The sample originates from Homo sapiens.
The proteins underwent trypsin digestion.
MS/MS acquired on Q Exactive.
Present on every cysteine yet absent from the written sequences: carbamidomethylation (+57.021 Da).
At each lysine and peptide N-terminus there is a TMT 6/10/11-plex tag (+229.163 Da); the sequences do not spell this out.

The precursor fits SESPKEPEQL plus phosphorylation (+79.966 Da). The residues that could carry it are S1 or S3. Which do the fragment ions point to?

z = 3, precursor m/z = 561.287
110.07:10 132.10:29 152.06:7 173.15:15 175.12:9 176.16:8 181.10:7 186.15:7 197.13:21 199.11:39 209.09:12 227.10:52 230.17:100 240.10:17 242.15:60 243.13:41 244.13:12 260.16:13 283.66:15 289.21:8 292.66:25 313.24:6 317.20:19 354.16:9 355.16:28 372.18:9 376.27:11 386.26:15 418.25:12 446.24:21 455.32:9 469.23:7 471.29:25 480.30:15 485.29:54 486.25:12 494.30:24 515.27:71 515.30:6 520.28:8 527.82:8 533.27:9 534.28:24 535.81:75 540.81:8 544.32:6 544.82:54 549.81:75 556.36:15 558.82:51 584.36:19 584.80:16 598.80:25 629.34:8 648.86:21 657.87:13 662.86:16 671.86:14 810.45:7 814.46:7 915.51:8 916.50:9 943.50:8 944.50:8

Answer: S3 (SES(ph)PKEPEQL). Ion(s) b1 at 317.20 and b2 at 446.24: match for S3, no match for S1.

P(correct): 0.99
Explained peaks:
- y1, 132.10
- tag ion, 230.17
- y2-18, 242.15
- y2-17, 243.13
- y2, 260.16
- a1, 289.21
- b1, 317.20
- int. PEQ, 355.16
- y3-17, 372.18
- a2, 418.25
- b2, 446.24
- y4-17, 469.23
- b5-98^2+, 485.29
- y4, 486.25
- b3-98, 515.27
- b5^2+, 534.28
- b6-98^2+, 549.81
- int. PKE, 584.36
- b6^2+, 598.80
- b8-98^2+, 662.86
- int. PKEPE, 810.45